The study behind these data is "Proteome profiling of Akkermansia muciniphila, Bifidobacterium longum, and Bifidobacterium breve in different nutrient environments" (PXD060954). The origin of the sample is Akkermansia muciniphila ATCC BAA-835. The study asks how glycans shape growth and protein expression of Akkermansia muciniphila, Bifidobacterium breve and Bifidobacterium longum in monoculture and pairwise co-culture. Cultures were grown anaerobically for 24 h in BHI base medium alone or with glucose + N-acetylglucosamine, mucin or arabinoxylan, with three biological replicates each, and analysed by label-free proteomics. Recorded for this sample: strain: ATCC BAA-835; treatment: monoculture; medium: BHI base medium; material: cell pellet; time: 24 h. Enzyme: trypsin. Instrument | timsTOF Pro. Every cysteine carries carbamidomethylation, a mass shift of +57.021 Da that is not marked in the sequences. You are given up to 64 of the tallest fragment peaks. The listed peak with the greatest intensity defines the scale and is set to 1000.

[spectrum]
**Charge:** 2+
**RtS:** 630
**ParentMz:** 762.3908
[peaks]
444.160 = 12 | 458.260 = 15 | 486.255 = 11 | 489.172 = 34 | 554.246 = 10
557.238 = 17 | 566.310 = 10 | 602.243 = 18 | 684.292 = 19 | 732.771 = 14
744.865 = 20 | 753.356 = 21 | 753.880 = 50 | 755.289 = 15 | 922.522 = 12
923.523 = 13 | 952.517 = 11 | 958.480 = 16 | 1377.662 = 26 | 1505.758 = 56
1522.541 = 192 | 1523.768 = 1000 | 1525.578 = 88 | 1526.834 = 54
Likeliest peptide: CDVNISLRPHGQK
Confidence in the match: 90%
Modifications: only the fixed ones | Monoisotopic mass: 1522.7674 Da | Mass error: -0.3 ppm | Bond coverage: 4 of 12 | Residues whose order the peaks leave open: C1-N4, S6-R8, P9-Q12
Identified fragments: [(489.172, "b4"), (566.310, "y5"), (753.880, "prec-NH3(2+)"), (922.522, "y8"), (923.523, "y8 13C"), (958.480, "b8"), (1377.662, "b12"), (1523.768, "prec")]